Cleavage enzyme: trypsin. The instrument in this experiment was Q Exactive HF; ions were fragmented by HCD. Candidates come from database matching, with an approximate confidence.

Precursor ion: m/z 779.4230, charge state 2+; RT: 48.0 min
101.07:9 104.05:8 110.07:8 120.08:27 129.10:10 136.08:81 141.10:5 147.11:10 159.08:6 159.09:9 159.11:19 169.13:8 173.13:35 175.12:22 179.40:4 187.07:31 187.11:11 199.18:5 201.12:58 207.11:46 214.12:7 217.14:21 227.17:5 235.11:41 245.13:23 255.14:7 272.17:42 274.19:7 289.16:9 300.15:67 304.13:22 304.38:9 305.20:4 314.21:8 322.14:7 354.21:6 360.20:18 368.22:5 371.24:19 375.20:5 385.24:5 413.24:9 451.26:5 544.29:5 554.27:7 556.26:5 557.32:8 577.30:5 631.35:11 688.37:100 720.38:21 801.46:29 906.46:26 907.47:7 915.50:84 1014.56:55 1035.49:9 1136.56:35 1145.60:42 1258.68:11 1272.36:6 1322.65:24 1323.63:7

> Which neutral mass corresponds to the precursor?
1556.831 Da, obtained as 2 × (m/z − 1.00728).

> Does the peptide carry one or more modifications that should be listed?
Negative.

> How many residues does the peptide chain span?
Peptide length = 16 residues.

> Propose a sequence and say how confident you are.
- GEILMVNIGSLAAGGR [confident]

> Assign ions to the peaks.
| m/z | ion |
|---|---|
| 175.12 | y1 |
| 289.16 | y3 |
| 360.20 | y4 |
| 631.35 | y7 |
| 688.37 | y8 |
| 801.46 | y9 |
| 915.50 | y10 |
| 1014.56 | y11 |
| 1145.60 | y12 |
| 1258.68 | y13 |
| 187.07 | b2 |
| 300.15 | b3 |
| 413.24 | b4 |
| 544.29 | b5 |
| 159.08 | a2 |
| 385.24 | a4 |
| 173.13 | internal-SL-CO |
| 199.18 | internal-IL-CO |
| 201.12 | internal-SL |
| 214.12 | internal-VN |
| 217.14 | internal-LM-CO |
| 227.17 | internal-IL |
| 245.13 | internal-LM |
| 104.05 | M immonium |

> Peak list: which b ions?
b2, b3, b4 and b5.

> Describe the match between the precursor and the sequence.
Since the calculated m/z is 779.4245, the error works out to -1.9 ppm.